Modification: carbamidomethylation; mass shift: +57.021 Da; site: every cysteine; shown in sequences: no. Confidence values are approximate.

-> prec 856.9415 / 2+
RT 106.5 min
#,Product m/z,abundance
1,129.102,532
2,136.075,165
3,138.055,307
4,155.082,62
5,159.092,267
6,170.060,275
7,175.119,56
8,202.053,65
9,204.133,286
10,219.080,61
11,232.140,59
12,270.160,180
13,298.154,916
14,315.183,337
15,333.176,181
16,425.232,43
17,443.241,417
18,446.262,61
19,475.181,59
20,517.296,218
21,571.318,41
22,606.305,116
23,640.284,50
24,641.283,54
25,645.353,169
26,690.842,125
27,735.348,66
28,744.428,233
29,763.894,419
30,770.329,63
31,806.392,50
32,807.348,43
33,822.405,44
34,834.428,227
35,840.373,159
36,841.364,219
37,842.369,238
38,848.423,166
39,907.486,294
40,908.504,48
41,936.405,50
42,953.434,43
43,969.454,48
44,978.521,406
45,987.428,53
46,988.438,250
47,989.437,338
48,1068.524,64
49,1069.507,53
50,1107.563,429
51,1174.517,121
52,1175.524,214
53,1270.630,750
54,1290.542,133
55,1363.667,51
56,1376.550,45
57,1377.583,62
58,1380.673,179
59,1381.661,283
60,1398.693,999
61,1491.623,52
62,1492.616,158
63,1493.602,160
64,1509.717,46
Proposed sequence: WKQYEAYVQALEGK
Certainty: 0.99
Modified residues: none
Elemental formula: C80H117N19O23
Bonds covered: 12 of 13
Measured neutral mass: 1711.868 Da
Residues the ladder does not order: G13-K14
Fragment assignments: 129.10 -> y1-H2O+, 136.08 -> imm. Y, 159.09 -> imm. W, 204.13 -> y2+, 298.15 -> b2-NH3+, 315.18 -> b2+, 333.18 -> y3+, 425.23 -> b3-H2O+, 443.24 -> b3+, 446.26 -> y4+, 517.30 -> y5+, 606.31 -> b4+, 645.35 -> y6+, 690.84 -> b11++, 735.35 -> b5+, 744.43 -> y7+, 763.89 -> y13++, 806.39 -> b6+, 848.42 -> precursor-NH3++, 907.49 -> y8+, 969.45 -> b7+, 978.52 -> y9+, 1068.52 -> b8+, 1107.56 -> y10+, 1270.63 -> y11+, 1363.67 -> b11-NH3+, 1380.67 -> b11+, 1381.66 -> y12-NH3+, 1398.69 -> y12+, 1509.72 -> b12+

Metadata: This sample is of Homo sapiens origin. Conditions of this sample: strain: HEK293T; material: cells. The proteins were cleaved with trypsin. Tandem mass spectra were obtained by HCD.